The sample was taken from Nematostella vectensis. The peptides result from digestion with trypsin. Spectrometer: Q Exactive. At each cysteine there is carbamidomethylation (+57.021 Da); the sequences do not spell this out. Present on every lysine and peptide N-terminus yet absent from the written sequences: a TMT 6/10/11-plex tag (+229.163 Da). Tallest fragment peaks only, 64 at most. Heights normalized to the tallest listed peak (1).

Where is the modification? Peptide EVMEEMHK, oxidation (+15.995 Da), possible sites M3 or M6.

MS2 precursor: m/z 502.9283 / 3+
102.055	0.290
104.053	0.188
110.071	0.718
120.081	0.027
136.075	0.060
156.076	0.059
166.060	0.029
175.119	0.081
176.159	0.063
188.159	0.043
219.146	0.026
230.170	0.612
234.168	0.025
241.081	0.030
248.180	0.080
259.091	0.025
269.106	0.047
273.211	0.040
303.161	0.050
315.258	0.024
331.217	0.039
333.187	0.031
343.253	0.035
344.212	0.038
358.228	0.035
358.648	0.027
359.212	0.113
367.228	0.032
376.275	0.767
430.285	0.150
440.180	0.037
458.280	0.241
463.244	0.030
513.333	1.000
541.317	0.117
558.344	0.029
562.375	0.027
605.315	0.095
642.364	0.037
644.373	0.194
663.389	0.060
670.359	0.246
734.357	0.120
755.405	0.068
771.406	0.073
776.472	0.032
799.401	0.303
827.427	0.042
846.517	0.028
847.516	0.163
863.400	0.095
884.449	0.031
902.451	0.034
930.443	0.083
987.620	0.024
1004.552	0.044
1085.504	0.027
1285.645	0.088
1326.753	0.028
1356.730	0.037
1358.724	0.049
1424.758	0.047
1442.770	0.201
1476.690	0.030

Placement on M3 fits b(3) at 605.315, y(3) at 644.373 and b(4) at 734.357; placement on M6 does not. The answer is M3, corresponding to EVM[+15.9949]EEMHK.

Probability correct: 99%
Ions assigned: {"y(1)": 376.28, "y(2)": 513.33, "y(3)": 644.37, "y(5)": 902.45, "b(1)": 359.21, "b(2)": 458.28, "b(3)": 605.32, "b(4)": 734.36, "b(5)": 863.40, "y(4)-H2O": 755.41, "y(5)-H2O": 884.45, "b(3)-CH4SO": 541.32, "b(4)-CH4SO": 670.36, "b(5)-CH4SO": 799.40, "b(6)-CH4SO": 930.44, "a(1)": 331.22, "a(2)": 430.29, "int EE-H2O": 241.08, "int EE": 259.09, "int MH": 269.11, "imm. E": 102.06, "imm. M": 104.05, "imm. H": 110.07, "cleaved tag": 230.17}